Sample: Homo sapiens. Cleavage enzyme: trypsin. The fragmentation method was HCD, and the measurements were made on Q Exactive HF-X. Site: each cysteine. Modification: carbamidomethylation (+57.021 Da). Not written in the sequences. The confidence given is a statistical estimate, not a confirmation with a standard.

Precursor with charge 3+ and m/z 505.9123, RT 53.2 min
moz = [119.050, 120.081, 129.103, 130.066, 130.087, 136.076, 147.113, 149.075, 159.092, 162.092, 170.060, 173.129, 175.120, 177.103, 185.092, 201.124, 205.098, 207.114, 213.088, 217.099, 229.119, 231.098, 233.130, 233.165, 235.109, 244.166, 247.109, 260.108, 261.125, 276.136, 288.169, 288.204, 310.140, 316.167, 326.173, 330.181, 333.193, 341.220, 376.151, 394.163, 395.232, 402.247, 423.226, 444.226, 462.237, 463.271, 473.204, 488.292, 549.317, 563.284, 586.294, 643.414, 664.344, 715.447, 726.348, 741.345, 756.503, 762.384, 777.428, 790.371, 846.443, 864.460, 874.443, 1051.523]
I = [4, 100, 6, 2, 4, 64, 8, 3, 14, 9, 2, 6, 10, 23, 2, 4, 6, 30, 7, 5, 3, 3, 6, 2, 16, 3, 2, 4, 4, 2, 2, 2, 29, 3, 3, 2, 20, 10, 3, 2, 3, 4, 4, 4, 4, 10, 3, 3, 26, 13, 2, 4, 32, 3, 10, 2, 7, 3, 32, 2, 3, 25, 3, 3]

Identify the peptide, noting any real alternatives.
* GFYPPDIYTEWK: very high, 99%

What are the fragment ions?
120.081 [immonium F] | 136.076 [immonium Y] | 310.140 [internal PPD] | 177.103 [a2] | 333.193 [y2] | 159.092 [immonium W] | 563.284 [y4] | 726.348 [y5] | 147.113 [y1] | 213.088 [internal PD] | 205.098 [b2] | 233.130 [internal YP-CO] | 129.103 [y1-H2O] | 444.226 [y3-H2O] | 423.226 [internal PPDI] | 201.124 [internal DI-CO] | 462.237 [y3] | 261.125 [internal YP] | 130.087 [y1-NH3] | 473.204 [internal YPPD] | 376.151 [internal YTE-H2O] | 229.119 [internal DI] | 316.167 [y2-NH3] | 326.173 [internal PDI] | 231.098 [internal TE] | 185.092 [internal PD-CO] | 394.163 [internal YTE]